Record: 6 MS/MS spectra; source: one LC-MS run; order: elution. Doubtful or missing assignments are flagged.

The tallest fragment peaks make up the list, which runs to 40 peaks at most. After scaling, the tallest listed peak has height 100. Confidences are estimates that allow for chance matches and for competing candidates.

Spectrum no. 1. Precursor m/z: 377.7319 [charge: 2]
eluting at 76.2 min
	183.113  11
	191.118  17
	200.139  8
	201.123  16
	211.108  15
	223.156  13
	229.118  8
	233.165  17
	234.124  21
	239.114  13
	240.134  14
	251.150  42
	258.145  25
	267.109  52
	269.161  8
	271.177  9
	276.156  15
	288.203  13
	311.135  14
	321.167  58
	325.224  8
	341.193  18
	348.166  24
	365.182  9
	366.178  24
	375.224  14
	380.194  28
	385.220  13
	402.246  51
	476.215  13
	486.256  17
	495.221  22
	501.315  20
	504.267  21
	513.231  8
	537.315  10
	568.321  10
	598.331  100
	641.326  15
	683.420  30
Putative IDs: {"ALS(-h2o)VNLR": "high, 85%"}
Marked peaks: 402.246 (y3); 683.420 (y6); 501.315 (y4); 385.220 (y3-NH3); 288.203 (y2); 271.177 (y2-NH3)

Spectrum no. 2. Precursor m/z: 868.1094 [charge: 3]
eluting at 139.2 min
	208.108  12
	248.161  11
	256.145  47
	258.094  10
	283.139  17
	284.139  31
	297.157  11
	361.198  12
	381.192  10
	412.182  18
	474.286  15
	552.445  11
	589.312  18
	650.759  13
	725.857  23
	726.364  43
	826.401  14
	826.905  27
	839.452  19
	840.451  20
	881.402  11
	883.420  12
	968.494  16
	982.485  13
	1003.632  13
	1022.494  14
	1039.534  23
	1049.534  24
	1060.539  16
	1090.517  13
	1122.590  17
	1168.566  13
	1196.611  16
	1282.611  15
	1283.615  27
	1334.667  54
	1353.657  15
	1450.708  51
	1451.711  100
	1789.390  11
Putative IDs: {"DPNDKELAVVSVPDSSNTAALGFVR via the M+1 peak": "low, 60%"}
Marked peaks: 1334.667 (y13); 1122.590 (y11); 1168.566 (b11); 982.485 (b9); 883.420 (b8)

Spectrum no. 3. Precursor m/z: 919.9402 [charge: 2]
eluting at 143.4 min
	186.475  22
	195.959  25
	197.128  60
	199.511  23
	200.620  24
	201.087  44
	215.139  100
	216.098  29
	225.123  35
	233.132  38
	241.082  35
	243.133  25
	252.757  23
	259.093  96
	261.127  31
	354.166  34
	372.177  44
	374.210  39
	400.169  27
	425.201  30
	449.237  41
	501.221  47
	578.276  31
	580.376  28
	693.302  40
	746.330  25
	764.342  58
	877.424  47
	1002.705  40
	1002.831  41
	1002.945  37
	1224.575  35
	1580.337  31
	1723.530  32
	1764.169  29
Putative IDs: {"EIEELAEFIADENTSK via the M+1 peak": "very high, 99%"}
Marked peaks: 215.139 (a2); 259.093 (EE internal); 764.342 (y7); 877.424 (y8); 501.221 (b4); 201.087 (AE internal); 372.177 (b3); 449.237 (y4); 693.302 (y6); 241.082 (EE-H2O internal); 225.123 (b2-H2O); 1224.575 (y11); 354.166 (b3-H2O); 578.276 (y5); 216.098 (NT internal); 746.330 (y7-H2O); 243.133 (b2)

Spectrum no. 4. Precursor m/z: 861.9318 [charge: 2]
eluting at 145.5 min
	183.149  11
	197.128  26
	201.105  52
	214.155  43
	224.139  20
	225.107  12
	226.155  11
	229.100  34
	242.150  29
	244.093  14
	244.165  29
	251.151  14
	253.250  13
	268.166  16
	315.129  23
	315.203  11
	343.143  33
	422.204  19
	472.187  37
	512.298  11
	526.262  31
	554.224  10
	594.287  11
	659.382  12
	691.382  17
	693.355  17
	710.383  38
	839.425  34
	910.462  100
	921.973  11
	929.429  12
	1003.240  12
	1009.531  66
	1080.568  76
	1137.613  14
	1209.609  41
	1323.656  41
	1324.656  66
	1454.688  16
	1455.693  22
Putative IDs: {"GLPMNEAVAEAISYTR via the M+1 peak": "very high, 99%"}
Marked peaks: 910.462 (y8); 1080.568 (y10); 1009.531 (y9); 1324.656 (y12 13C); 201.105 (PM-CO internal); 1323.656 (y12); 1209.609 (y11); 710.383 (y6); 472.187 (PMNE internal); 229.100 (PM internal); 839.425 (y7); 343.143 (PMN internal); 526.262 (y4); 242.150 (AVA internal); 315.129 (NEA internal); 1455.693 (y13 13C); 422.204 (y3-NH3); 693.355 (y6-NH3); 1454.688 (y13); 268.166 (b3); 244.093 (NE internal)

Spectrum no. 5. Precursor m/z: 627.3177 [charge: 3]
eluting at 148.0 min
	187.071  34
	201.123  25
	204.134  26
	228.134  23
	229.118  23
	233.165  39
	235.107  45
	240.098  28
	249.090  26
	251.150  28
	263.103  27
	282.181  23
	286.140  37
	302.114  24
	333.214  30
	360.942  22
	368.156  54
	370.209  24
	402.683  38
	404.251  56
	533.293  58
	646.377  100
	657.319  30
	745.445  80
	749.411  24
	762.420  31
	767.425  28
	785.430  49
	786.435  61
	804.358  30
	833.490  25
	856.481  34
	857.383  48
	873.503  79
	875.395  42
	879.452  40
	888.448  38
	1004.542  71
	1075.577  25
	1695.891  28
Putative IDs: {"LGEGTGAAM(ox)AMQVIEASVK via the M+1 peak": "very high, 99%"}
Marked peaks: 646.377 (y6); 745.445 (y7); 873.503 (y8); 1004.542 (y9); 533.293 (y5); 404.251 (y4); 857.383 (b10-H2O); 875.395 (b10); 187.071 (GE internal); 856.481 (y8-NH3); 657.319 (b8); 333.214 (y3); 804.358 (b9); 1075.577 (y10); 228.134 (QV internal)

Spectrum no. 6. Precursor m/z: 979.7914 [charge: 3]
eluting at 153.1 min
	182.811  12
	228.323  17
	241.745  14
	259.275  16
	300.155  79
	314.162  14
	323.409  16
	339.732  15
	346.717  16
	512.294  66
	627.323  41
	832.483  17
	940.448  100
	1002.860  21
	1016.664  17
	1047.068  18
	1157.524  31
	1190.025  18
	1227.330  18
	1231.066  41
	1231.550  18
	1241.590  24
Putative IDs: {"LGELFEETDRTWM(ox)AGMLPTDDHLSR via the M+1 peak": "low, 45%", "LGELFEETDRTW(ox)MAGMLPTDDHLSR via the M+1 peak": "very low, 10%"}
The doubt is over which residue is modified.
Marked peaks, taking the likeliest candidate: 940.448 (y8); 300.155 (b3); 512.294 (y4); 627.323 (y5); 1241.590 (y11); 314.162 (y5++)

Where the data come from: Sample from Chlorobaculum tepidum TLS. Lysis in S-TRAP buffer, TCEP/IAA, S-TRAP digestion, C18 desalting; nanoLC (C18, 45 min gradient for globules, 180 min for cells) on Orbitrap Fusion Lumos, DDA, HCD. Digestion was done with trypsin. How were the ions fragmented? By HCD.